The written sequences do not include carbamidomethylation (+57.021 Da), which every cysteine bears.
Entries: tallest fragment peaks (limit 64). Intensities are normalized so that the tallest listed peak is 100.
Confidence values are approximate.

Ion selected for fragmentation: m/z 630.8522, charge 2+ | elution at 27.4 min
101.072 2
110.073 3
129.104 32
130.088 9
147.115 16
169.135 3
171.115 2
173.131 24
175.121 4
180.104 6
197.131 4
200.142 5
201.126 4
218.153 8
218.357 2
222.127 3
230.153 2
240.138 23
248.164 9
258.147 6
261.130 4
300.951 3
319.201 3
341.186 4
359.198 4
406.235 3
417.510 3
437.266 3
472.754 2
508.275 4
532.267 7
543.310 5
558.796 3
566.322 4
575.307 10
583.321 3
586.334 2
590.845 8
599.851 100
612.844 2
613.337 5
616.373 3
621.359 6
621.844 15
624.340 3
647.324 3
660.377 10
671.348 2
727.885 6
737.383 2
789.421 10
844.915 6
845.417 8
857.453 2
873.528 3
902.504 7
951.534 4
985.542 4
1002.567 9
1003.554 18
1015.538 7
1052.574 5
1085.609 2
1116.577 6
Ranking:
- EKTLESQNLAK (0.99)
Mods: none; Elemental formula: C53H93N15O20; Calculated monoisotopic mass: 1259.6721 Da; Precursor error: +14.0 ppm; Bonds covered: 6 of 10; From protein: HDIG domain-containing protein (RAK27_04860, A0AAW9JTQ0); Location: 63-73; Order not fixed by the main ion series: E1-K2, S6-L9
Fragment assignments:
- 101.072: Q immonium
- 129.104: y1-18
- 130.088: y1-17
- 147.115: y1
- 200.142: y2-18
- 201.126: y2-17
- 218.153: y2
- 230.153: a2
- 240.138: b2-18
- 258.147: b2
- 341.186: b3-18
- 359.198: b3
- 583.321: b5-18
- 621.844: parent-18^2
- 660.377: y6
- 789.421: y7
- 902.504: y8
- 985.542: y9-18
- 1003.554: y9

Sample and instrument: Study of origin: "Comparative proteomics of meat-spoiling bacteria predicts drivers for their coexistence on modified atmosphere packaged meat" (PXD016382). Sample details: material: bacterial cells; medium: meat simulation medium; time: exponential growth phase. Protein cleavage by trypsin. Fragmentation was carried out by HCD, with Q Exactive HF-X as the instrument.